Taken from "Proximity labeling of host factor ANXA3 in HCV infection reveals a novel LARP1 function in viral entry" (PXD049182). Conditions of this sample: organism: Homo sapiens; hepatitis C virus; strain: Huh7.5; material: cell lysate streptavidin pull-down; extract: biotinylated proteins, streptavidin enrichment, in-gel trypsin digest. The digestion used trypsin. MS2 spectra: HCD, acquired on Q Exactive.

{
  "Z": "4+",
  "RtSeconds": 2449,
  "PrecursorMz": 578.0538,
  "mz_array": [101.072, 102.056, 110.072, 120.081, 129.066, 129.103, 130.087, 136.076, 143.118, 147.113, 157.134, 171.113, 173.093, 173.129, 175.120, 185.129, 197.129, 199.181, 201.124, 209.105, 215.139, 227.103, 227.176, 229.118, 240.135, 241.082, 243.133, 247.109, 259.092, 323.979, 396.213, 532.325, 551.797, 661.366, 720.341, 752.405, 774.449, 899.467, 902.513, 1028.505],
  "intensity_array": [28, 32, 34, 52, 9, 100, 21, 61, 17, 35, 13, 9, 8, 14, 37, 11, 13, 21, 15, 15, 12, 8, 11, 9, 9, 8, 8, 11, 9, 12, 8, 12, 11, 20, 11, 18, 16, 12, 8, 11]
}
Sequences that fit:
- QKH[+57.0215]SQAVEELAEQLEQTKR 25%
Measured neutral mass: 2308.186 Da
Ions assigned:
| m/z | ion |
|---|---|
| 175.120 | y1 |
| 110.072 | H immonium |
| 102.056 | E immonium |
| 101.072 | a1 |
| 661.366 | y5 |
| 774.449 | y6 |
| 532.325 | y4 |
| 551.797 | y9²⁺ |
| 720.341 | b6-NH3 |
| 240.135 | b2-NH3 |
| 902.513 | y7 |